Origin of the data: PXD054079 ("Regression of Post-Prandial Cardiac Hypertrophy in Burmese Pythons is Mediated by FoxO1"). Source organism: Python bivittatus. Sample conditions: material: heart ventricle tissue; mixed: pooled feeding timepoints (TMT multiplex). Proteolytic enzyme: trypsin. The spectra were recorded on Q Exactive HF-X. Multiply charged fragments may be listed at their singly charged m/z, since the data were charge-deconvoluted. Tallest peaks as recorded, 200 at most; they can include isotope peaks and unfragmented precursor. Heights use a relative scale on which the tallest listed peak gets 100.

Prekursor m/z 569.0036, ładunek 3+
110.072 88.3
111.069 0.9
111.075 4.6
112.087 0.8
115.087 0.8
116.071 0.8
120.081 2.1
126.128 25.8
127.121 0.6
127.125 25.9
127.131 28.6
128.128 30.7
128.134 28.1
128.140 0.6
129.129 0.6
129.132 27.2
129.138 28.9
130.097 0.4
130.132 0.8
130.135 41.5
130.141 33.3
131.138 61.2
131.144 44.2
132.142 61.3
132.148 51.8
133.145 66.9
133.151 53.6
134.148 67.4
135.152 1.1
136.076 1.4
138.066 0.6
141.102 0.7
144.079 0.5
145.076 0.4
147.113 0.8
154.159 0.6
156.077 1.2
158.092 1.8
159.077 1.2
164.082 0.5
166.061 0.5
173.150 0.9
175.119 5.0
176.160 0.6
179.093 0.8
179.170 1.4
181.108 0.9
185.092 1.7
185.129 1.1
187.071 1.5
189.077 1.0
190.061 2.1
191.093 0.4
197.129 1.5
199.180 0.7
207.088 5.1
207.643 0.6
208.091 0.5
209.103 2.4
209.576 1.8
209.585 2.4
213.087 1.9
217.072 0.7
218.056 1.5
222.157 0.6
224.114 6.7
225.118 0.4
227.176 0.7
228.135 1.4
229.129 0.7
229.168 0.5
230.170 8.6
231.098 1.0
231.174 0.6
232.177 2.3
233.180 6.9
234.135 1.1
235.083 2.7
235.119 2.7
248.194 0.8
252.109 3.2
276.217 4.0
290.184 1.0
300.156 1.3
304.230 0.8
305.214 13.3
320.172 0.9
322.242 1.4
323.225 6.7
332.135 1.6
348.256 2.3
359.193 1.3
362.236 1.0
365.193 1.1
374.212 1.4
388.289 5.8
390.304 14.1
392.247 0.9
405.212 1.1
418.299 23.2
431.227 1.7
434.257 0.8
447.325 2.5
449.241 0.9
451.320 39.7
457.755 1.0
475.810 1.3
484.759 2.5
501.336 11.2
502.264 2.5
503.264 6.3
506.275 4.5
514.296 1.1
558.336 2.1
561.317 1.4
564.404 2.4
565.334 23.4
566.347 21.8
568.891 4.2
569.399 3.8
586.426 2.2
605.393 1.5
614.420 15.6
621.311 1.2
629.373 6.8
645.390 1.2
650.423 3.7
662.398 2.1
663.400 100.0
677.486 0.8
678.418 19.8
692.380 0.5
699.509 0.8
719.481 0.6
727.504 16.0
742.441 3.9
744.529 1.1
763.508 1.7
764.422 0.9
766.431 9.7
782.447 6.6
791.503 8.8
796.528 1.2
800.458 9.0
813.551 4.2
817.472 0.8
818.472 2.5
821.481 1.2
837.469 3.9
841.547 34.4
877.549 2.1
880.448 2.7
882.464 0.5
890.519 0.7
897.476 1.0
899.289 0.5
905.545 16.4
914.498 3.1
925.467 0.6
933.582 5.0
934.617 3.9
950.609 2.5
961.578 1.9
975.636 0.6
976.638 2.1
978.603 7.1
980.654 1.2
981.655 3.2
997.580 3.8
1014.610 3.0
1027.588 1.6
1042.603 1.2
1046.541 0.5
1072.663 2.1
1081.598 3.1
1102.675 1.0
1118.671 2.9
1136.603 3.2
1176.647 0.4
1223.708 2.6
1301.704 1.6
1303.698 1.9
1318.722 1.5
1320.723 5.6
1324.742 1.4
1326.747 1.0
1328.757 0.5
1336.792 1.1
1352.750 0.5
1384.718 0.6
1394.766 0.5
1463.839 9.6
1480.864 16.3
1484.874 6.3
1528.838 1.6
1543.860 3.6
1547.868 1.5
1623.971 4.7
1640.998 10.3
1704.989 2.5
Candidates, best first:
* (+304.21)-IM(+15.99)ILNHPDK(+304.21) (confidence 0.50)
* (+304.21)-IM(+15.99)LLNHPDK(+304.21) (confidence 0.50)
These differ only by I and L, which have the same mass.
Peak annotations (top candidate): [(110.072, "H immonium"), (111.075, "H immonium isotope"), (126.128, "tag reporter"), (127.121, "tag reporter"), (127.125, "tag reporter"), (127.131, "tag reporter"), (128.128, "tag reporter"), (128.134, "tag reporter"), (128.140, "tag reporter"), (129.129, "tag reporter"), (129.132, "tag reporter"), (129.138, "tag reporter"), (130.132, "tag reporter"), (130.135, "tag reporter"), (130.141, "tag reporter"), (131.138, "tag reporter"), (131.144, "tag reporter"), (132.142, "tag reporter"), (132.148, "tag reporter"), (133.145, "tag reporter"), (133.151, "tag reporter"), (134.148, "tag reporter"), (135.152, "tag reporter"), (185.092, "int PD-CO"), (199.180, "int IL-CO"), (213.087, "int PD"), (224.114, "int NH-CO"), (225.118, "int NH-CO isotope"), (227.176, "int IL"), (228.135, "int LN"), (235.119, "int HP"), (252.109, "int NH"), (305.214, "whole tag"), (365.193, "int LNH"), (374.212, "int M(+15.99)IL"), (390.304, "a1"), (418.299, "b1"), (449.241, "y5-NH3++"), (451.320, "y1"), (457.755, "y5++"), (501.336, "b2-CH4SO"), (514.296, "y6++"), (565.334, "b2"), (566.347, "y2"), (614.420, "b3-CH4SO"), (645.390, "y3-H2O"), (650.423, "a3"), (663.400, "y3"), (678.418, "b3"), (727.504, "b4-CH4SO"), (763.508, "a4"), (782.447, "y4-H2O"), (791.503, "b4"), (800.458, "y4"), (841.547, "b5-CH4SO"), (877.549, "a5"), (897.476, "y5-NH3"), (905.545, "b5"), (914.498, "y5"), (978.603, "b6-CH4SO"), (1014.610, "a6"), (1027.588, "y6"), (1042.603, "b6"), (1223.708, "y8-CH4SO"), (1704.989, "precursor")]